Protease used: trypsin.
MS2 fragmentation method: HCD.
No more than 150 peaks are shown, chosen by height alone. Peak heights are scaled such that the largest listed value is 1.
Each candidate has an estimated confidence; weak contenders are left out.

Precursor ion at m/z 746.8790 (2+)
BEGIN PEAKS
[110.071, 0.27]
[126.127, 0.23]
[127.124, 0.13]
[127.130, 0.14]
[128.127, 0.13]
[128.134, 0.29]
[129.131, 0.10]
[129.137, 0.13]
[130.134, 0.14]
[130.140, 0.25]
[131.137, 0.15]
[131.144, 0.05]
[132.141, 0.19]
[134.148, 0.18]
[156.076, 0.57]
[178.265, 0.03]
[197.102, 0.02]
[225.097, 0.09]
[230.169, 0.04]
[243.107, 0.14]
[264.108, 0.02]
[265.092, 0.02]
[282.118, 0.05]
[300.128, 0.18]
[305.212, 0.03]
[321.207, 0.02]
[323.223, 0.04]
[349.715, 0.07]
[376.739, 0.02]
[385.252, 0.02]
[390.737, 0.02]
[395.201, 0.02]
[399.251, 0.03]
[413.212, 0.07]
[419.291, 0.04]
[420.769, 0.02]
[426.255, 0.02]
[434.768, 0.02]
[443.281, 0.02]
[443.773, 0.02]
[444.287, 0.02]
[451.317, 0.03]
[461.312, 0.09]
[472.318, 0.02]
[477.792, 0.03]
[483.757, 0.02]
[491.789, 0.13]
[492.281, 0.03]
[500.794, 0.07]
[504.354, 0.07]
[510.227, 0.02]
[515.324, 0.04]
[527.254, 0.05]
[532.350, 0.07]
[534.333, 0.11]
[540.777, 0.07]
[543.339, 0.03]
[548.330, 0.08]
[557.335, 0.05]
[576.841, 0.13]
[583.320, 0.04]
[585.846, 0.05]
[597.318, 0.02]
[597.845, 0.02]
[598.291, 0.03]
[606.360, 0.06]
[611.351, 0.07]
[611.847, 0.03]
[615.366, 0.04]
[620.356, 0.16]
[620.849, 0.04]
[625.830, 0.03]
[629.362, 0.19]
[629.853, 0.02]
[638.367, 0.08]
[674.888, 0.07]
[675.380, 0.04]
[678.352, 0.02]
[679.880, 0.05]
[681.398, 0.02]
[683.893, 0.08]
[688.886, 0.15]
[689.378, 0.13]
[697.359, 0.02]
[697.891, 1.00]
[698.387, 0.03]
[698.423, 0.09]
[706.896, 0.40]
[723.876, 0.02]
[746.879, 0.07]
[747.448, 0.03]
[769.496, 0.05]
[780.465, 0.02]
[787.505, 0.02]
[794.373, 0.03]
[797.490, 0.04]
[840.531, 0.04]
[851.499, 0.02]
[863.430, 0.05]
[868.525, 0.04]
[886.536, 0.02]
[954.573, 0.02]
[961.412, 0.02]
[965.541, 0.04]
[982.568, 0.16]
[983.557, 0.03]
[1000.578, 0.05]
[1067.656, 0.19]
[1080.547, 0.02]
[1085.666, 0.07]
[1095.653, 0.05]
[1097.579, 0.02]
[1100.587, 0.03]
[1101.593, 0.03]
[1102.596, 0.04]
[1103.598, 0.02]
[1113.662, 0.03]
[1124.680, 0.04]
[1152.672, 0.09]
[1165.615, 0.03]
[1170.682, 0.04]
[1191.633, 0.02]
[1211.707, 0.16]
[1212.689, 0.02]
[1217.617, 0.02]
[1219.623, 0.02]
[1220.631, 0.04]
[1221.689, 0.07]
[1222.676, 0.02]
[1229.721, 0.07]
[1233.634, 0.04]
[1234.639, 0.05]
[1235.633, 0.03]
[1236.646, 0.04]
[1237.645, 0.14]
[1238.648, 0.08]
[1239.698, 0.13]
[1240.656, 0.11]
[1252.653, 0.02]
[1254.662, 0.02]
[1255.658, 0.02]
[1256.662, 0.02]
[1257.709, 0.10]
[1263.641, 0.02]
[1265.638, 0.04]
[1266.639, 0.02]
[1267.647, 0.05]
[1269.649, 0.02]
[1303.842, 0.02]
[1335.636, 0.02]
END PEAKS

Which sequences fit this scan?
1) [TMTpro]-RAPS[Phospho]VANIGSH (0.99)

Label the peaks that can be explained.
imm(H) (110.071); reporter ion (126.127); reporter ion (127.124); reporter ion (127.130); reporter ion (128.127); reporter ion (128.134); reporter ion (129.131); reporter ion (129.137); reporter ion (130.134); reporter ion (130.140); reporter ion (131.137); reporter ion (131.144); reporter ion (132.141); reporter ion (134.148); y1 (156.076); y2-18 (225.097); y2 (243.107); y3-18 (282.118); y3 (300.128); intact tag (305.212); y4-18 (395.201); b5-98^2 (399.251); y4 (413.212); b6-98^2 (434.768); b1 (461.312); b6^2 (483.757); b7-98^2 (491.789); a2 (504.354); y5-17 (510.227); b2-17 (515.324); y5 (527.254); b2 (532.350); b7^2 (540.777); b8-98^2 (548.330); b9-98^2 (576.841); b8^2 (597.318); y6 (598.291); b10-98^2 (620.356); b9^2 (625.830); y7 (697.359); precursor-98^2 (697.891); precursor-98^2 M+1 (698.387); b4-98 (698.423); precursor^2 (746.879); b5-98 (797.490); y9-98 (863.430); b6-98 (868.525); y9 (961.412); b7-98 (982.568); b7 (1080.547); b8-98 (1095.653); b9-98 (1152.672); b9-17 (1233.634); b9-17 M+1 (1234.639); b9-17 M+2 (1235.633); b9-17 M+3 (1236.646); b10-98 (1239.698)

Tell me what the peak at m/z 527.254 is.
m/z 527.254: y5, the last 5 residues (NIGSH), charge 1+.